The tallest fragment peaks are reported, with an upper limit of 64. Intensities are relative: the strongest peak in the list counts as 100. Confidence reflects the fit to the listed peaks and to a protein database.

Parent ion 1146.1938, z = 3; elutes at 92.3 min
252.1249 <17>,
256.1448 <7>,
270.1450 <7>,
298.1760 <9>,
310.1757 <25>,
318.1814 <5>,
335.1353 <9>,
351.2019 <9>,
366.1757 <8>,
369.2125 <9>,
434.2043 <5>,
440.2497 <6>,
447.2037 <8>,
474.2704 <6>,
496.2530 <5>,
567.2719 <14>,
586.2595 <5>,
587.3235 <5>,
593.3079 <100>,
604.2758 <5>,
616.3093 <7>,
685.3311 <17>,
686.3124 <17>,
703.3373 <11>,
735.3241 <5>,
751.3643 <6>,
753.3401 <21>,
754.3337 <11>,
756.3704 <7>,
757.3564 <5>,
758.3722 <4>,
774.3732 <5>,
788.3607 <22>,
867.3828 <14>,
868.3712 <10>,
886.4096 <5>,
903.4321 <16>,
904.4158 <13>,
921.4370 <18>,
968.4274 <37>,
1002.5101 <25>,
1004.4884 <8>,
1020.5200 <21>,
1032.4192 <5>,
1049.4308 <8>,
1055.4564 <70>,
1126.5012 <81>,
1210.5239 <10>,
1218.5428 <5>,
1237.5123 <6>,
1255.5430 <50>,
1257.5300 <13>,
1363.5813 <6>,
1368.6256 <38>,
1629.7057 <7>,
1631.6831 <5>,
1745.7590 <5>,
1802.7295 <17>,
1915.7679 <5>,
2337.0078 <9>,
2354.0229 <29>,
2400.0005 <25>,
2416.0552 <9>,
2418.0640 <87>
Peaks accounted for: 270.15 -> internal PAT, 298.18 -> internal PIS, 310.18 -> y2, 318.18 -> internal VAF, 335.14 -> b3, 369.21 -> internal PATV, 440.25 -> internal PATVA, 447.20 -> internal PWY, 496.25 -> y3, 586.26 -> b6-H2O, 593.31 -> y4, 604.28 -> b6, 616.31 -> internal PISGFN, 685.33 -> b7-H2O, 686.31 -> b7-NH3, 703.34 -> b7, 753.34 -> y5, 756.37 -> b8-H2O, 757.36 -> b8-NH3, 774.37 -> b8, 867.38 -> y6, 903.43 -> b9-H2O, 904.42 -> b9-NH3, 921.44 -> b9, 968.43 -> y7, 1002.51 -> b10-H2O, 1020.52 -> b10, 1055.46 -> y8, 1126.50 -> y9, 1237.51 -> y10-H2O, 1255.54 -> y10, 1368.63 -> y11, 1629.71 -> y13, 1915.77 -> y16, 2400.00 -> y21-NH3
Assignment: GYNPATVAFVPISGFNGDNM[Oxidation]LEASTNC[Carbamidomethyl]PWYK
P(correct): 99%
Mods: oxidation on M20 and carbamidomethylation on C27 | Calculated monoisotopic mass: 3435.5540 Da | Precursor error: +1.6 ppm | Bonds covered: 18 of 30 | Taxon: Sordaria macrospora | Termini: one end was not made by the enzyme | Stretches of unproven order: G1-N3, P4-T6, P11-F15, N16-D18, N19-M20, Y30-K31

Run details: This one is from Sordaria macrospora. Mycelium ground in liquid nitrogen, buffer extraction, ethanol precipitation, trypsin or GluC digestion; fractionated peptides on Ultimate 3000 nanoLC with Q Exactive HF, or unfractionated on Orbitrap Fusion Lumos for label-free quantification and PRM; PEAKS searches. Sample details: strain: R19027 (wild type); genotype: wild type; genome: PRJNA391581; material: mycelium; time: 7 days; medium: BMM liquid medium; method: trypsin digestion, pH 8. Protein cleavage by trypsin.